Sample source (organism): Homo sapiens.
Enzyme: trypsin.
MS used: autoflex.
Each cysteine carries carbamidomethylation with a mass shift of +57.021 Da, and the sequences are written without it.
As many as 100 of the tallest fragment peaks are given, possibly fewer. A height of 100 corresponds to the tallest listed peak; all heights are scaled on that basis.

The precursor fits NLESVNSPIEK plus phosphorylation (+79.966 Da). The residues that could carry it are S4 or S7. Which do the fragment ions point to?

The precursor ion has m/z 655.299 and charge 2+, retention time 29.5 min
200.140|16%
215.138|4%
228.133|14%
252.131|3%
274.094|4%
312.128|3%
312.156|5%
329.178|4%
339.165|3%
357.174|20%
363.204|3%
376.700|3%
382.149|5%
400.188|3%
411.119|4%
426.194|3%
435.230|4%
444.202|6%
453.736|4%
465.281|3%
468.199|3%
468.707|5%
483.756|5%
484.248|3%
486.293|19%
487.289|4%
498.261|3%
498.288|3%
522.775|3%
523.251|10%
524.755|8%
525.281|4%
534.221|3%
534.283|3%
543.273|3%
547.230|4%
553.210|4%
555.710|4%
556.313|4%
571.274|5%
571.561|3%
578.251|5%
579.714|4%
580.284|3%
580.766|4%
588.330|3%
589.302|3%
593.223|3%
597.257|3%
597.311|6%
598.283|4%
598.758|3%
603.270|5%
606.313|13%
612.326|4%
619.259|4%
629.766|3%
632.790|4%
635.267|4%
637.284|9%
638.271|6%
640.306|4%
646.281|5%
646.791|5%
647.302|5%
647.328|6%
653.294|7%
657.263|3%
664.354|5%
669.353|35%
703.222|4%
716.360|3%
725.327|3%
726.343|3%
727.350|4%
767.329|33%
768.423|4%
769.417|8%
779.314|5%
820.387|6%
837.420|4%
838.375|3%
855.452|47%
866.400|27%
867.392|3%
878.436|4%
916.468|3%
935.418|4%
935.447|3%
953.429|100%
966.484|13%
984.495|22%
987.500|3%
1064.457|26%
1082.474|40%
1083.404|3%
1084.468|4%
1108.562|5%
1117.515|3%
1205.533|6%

The observation of y5+ at 653.294, y6+ at 767.329 and y7+ at 866.400 is consistent with S7 and inconsistent with S4. Result: site S7, NLESVNS[Phospho]PIEK.

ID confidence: secure
Fragment annotation: y4+ at 486.293; y5+ +S[Phospho] at 653.294; y6+ +N at 767.329; y7+ +V at 866.400; y8+ +S at 953.429; y9+ +E at 1082.474; y10++ +L at 598.283; b2+ +NL at 228.133; b3+ +E at 357.174; b4+ +S at 444.202; b5+ +V at 543.273; y5-H2O+ at 635.267; y6-H3PO4+ at 669.353; y7-H3PO4+ at 768.423; y8-H3PO4+ at 855.452; y8-H2O+ at 935.418; y8-NH3++ at 468.707; y9-H3PO4+ at 984.495; y9-H2O+ at 1064.457; b3-H2O+ at 339.165; b4-H2O+ at 426.194; b7-H3PO4+ at 726.343; a2+ at 200.140; a3+ at 329.178; precursor-H3PO4++ at 606.313; precursor-NH3++ at 646.791